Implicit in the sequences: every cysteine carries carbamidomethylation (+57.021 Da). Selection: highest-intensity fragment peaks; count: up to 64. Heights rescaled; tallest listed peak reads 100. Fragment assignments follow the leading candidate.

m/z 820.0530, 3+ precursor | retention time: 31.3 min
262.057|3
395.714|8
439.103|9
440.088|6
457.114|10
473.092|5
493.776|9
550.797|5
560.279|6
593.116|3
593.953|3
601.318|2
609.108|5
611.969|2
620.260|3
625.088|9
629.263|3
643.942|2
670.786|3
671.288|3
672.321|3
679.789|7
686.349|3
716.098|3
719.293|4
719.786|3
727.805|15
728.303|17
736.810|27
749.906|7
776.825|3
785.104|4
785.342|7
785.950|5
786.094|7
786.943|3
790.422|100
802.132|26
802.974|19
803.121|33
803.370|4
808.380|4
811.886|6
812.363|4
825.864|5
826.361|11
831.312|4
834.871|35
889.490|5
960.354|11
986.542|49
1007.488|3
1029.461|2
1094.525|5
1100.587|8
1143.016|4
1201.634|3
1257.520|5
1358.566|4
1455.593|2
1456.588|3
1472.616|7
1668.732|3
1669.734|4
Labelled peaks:
y6 790.422
y6²⁺ 395.714
y7 889.490
y8 986.542
y8²⁺ 493.776
y9 1100.587
y9²⁺ 550.797
y10 1201.634
y10²⁺ 601.318
y13²⁺ 749.906
b7 831.312
b8 960.354
b11 1257.520
b11²⁺ 629.263
b12 1358.566
b12²⁺ 679.789
b13 1472.616
b13²⁺ 736.810
b14²⁺ 785.342
b15 1668.732
b15²⁺ 834.871
b11-H2O²⁺ 620.260
b12-H2O²⁺ 670.786
b13-NH3 1455.593
b13-H2O²⁺ 727.805
b13-NH3²⁺ 728.303
b14-NH3²⁺ 776.825
b15-H2O²⁺ 825.864
b15-NH3²⁺ 826.361
b12-H2O²⁺ M+1 671.288
b13-NH3 M+1 1456.588
b15 M+1 1669.734
Top candidate: FGHNEMDEPSITNPVPYQNIR (prob. 0.90)
Mods: none
Calculated monoisotopic mass: 2457.1383 Da
Precursor error: -0.5 ppm
Neutral mass: 2457.137 Da

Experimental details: Species of origin: Staphylococcus aureus. Sample conditions: strain: USA300 JE2; material: cells; medium: tryptic soy agar with 100 mM MgCl2; time: 24 h growth; extract: streptavidin enrichment of probe-labelled proteins. The proteins were cleaved with trypsin. Tandem mass spectra were obtained on LTQ Orbitrap by means of CID fragmentation.